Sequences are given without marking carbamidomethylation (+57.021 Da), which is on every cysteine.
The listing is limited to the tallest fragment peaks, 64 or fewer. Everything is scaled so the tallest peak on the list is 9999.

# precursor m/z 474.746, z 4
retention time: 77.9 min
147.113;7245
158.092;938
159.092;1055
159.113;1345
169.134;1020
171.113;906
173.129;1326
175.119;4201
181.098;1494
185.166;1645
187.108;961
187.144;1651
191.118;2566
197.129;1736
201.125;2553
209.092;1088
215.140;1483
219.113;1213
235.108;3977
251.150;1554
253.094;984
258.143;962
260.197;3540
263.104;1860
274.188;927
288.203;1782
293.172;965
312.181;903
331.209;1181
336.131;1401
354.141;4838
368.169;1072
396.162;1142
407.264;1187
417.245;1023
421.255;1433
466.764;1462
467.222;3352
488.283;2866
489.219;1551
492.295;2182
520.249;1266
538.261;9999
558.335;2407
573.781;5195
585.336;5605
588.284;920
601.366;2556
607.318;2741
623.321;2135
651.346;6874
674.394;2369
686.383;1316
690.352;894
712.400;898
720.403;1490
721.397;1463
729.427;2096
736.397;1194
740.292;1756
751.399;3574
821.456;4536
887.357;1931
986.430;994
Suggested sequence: TDHLALVGSNHSQEFLK
Conf.: high, 99%
Calculated mass: 1894.9537 Da | Intensity explained: 35% | Bonds covered: 9 of 16 | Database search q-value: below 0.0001 | From protein: Protein transport protein Sec16B (Sec16b, Q75N33) | Location: 573-589 | Organism: Rattus norvegicus | Measured neutral mass: 1894.955 Da | Residues whose order the peaks leave open: T1-H3, G8-H11, S12-E14
Peak annotations:
- 147.113: y1
- 260.197: y2
- 407.264: y3
- 751.399: y6
- 573.781: y10^2
- 354.141: b3
- 467.222: b4
- 538.261: b5
- 651.346: b6
- 336.131: b3-H2O
- 520.249: b5-H2O
- 396.162: int. GSNH

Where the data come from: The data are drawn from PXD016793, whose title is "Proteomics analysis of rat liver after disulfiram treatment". Material from Rattus norvegicus was analysed. Conditions of this sample: strain: Sprague-Dawley; material: liver; treatment: none (standard diet alone); dose: 0 mg/kg body weight; medium: standard diet; time: 12 weeks. The enzyme used for digestion was trypsin. Mass spectrometer Q Exactive, fragmentation HCD.